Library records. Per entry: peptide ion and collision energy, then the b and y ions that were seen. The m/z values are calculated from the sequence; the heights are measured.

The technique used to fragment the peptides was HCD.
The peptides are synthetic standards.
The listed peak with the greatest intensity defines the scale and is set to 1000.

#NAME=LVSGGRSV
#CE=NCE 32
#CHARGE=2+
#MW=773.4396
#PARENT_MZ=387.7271
m/z (Th)	rel_int	Annotation
213.160	70	b2
418.241	20	y4
475.262	90	y5
562.294	1000	y6
661.363	120	y7

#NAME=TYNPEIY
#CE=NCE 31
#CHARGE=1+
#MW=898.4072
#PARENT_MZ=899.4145
m/z (Th)	rel_int	Annotation
182.081	140	y1
265.118	680	b2
295.165	430	y2
379.161	640	b3
476.214	130	b4
521.261	1000	y4
605.257	320	b5
718.341	110	b6

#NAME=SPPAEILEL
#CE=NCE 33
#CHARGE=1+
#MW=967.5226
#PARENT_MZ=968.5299
m/z (Th)	rel_int	Annotation
185.092	500	b2
261.145	30	y2
282.145	230	b3
353.182	320	b4
482.225	1000	b5
595.309	820	b6
708.393	320	b7
784.445	40	y7
837.435	200	b8
881.498	230	y8